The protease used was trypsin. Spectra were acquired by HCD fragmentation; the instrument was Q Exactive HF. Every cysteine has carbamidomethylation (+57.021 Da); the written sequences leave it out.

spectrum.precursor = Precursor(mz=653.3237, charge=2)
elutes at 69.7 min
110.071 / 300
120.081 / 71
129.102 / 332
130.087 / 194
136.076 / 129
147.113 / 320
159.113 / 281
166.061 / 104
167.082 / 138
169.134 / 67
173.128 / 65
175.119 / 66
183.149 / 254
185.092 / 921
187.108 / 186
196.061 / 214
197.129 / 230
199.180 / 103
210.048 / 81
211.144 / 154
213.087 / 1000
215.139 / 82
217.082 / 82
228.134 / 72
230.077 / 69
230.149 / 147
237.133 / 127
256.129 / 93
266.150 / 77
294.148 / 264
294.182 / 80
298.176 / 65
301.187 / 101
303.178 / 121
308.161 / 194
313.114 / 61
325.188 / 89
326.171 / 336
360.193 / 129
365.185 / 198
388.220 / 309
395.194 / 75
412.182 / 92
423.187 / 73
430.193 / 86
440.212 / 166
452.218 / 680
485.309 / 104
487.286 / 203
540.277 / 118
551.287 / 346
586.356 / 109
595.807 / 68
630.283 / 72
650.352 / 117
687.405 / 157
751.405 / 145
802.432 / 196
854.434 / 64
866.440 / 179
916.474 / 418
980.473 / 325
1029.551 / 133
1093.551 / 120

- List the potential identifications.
  DPLNDTVVSAM(ox)K, probability 0.99

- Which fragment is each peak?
  129.102	y1-H2O
130.087	y1-NH3
147.113	y1
159.113	int(VS-CO)
183.149	int(PL-CO)
185.092	a2
187.108	int(VS)
211.144	int(PL)
213.087	b2
217.082	int(DT)
228.134	int(LN)
230.077	int(ND)
230.149	y2-CH4SO
294.148	y2
298.176	a3
301.187	y3-CH4SO
308.161	b3-H2O
325.188	int(PLN)
326.171	b3
365.185	y3
388.220	y4-CH4SO
423.187	b4-NH3
430.193	int(NDTV)
440.212	b4
452.218	y4
487.286	y5-CH4SO
551.287	y5
586.356	y6-CH4SO
595.807	y11²⁺
650.352	y6
687.405	y7-CH4SO
751.405	y7
802.432	y8-CH4SO
854.434	b8
866.440	y8
916.474	y9-CH4SO
980.473	y9
1093.551	y10